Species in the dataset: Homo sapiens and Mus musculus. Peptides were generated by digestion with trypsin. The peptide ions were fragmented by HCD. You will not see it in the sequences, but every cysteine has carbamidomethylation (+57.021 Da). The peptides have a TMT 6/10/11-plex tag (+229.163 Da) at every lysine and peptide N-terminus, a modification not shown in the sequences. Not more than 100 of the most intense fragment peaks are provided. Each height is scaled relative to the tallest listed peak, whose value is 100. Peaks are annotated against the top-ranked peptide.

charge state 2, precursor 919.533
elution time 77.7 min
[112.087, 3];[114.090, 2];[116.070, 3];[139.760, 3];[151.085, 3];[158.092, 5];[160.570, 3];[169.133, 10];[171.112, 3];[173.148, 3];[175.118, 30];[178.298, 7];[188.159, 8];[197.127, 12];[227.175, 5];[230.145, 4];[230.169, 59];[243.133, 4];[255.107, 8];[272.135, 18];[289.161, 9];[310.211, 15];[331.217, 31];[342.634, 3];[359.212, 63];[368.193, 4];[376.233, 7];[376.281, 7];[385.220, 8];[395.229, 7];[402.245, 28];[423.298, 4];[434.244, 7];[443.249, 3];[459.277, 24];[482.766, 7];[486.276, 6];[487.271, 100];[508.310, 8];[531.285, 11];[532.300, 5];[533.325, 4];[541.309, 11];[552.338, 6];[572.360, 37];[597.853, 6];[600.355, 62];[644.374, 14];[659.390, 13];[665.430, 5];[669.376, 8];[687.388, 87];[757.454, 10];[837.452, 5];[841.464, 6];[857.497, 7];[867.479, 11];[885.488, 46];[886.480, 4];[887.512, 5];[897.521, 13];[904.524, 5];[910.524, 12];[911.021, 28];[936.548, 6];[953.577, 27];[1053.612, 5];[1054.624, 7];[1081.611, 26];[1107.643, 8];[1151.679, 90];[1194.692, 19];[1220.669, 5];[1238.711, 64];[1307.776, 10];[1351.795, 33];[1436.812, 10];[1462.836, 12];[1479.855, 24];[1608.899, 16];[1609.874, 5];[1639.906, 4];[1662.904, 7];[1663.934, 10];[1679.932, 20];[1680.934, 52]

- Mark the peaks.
  175.118 y1 +R | 289.161 y2 +N | 402.245 y3 +I | 531.285 y4 +E | 644.374 y5 +L | 757.454 y6 +L | 953.577 y8 +PV | 1054.624 y9 +T | 1151.679 y10 +P | 1238.711 y11 +S | 1351.795 y12 +L | 1479.855 y13 +Q | 359.212 b1 +E | 487.271 b2 +Q | 600.355 b3 +L | 687.388 b4 +S | 885.488 b6 +PT | 1081.611 b8 +PV | 1194.692 b9 +L | 1307.776 b10 +L | 1436.812 b11 +E | 1663.934 b13 +IN | 158.092 y1-NH3 | 272.135 y2-NH3 | 385.220 y3-NH3 | 936.548 y8-NH3 | 1462.836 y13-NH3 | 669.376 b4-H2O | 867.479 b6-H2O | 331.217 a1 | 459.277 a2 | 572.360 a3 | 659.390 a4 | 857.497 a6 | 1053.612 a8 | 910.524 precursor-H2O++ | 911.021 precursor-NH3++ | 169.133 internal PV-CO | 197.127 internal PV | 227.175 internal LL | 243.133 internal LE | 310.211 internal PVL | 395.229 internal PTPV | 423.298 internal PVLL | 508.310 internal PTPVL | 552.338 internal PVLLE | 112.087 R-NH3 immonium | 230.169 whole tag

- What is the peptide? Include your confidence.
  EQLSPTPVLLEINR
Certainty: very strong, 99%

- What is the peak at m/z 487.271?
  The signal at m/z 487.271 corresponds to b2, namely the first 2 residues (EQ), charge 1+.